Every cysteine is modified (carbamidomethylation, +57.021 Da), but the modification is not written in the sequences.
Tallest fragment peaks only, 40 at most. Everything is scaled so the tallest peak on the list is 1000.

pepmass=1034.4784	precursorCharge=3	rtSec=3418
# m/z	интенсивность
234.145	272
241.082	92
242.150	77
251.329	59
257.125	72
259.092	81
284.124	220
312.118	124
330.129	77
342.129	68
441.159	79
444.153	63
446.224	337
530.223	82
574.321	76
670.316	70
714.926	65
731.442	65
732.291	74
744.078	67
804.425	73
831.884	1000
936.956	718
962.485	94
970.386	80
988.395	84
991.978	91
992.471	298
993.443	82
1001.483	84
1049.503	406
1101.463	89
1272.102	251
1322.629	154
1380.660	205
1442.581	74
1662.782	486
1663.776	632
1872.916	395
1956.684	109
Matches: {"EAEETN(+0.98)GGAQIQPLPADCGISSATEKPDSK": 0.80, "EAEETNGGAQ(+0.98)IQPLPADCGISSATEKPDSK": 0.05}
Protein's organism: Homo sapiens
Peak assignments (first sequence):
| m/z | ion |
|---|---|
| 234.145 | y2+ |
| 241.082 | internal-EE-H2O |
| 242.150 | internal-QI |
| 257.125 | internal-GAQ |
| 259.092 | internal-EE |
| 284.124 | internal-PAD |
| 312.118 | b3-H2O+ |
| 330.129 | b3+ |
| 441.159 | b4-H2O+ |
| 444.153 | internal-PADC |
| 446.224 | y4+ |
| 574.321 | y5+ |
| 804.425 | y7+ |
| 831.884 | y16++ |
| 936.956 | y18++ |
| 962.485 | y9+ |
| 970.386 | b10-H2O+ |
| 988.395 | b10+ |
| 991.978 | y19-H2O++ |
| 992.471 | y19-NH3++ |
| 1049.503 | y10+ |
| 1101.463 | b11+ |
| 1662.782 | y16+ |
| 1663.776 | y16+ isotope |
| 1872.916 | y18+ |

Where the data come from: Organism: Homo sapiens. Experimental condition: material: cells; genotype: wild type EGFR; treatment: EGF; extract: EGFR immunoprecipitate; method: AP-MS, Q Exactive. The protease used was trypsin. The method of fragmentation was HCD.